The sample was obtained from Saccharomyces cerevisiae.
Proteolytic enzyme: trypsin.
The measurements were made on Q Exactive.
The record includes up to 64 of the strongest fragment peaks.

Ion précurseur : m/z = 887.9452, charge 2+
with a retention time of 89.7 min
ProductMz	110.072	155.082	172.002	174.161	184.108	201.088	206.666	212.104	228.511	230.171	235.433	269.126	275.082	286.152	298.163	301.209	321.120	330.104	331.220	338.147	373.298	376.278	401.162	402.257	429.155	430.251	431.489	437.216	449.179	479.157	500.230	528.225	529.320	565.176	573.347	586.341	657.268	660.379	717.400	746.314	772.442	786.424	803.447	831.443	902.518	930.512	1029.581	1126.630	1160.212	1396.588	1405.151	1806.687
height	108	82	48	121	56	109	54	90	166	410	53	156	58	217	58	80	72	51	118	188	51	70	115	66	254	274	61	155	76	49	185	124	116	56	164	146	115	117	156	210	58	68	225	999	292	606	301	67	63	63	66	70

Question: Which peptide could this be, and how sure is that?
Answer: (tmt)-TLESGNVVPGGGC(cam)VEA
Assignment confidence: secure

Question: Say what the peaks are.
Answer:
831.443  b6
930.512  b7
230.171  intact tag
1029.581  b8
902.518  a7
429.155  PGGGC(cam) internal
803.447  a6
746.314  y8
573.347  b3
717.400  b5
269.126  PGGG internal
528.225  PGGGC(cam)V internal
331.220  b1
660.379  b4
201.088  y2-H2O
212.104  PGG internal
1126.630  b9
275.082  GGC(cam) internal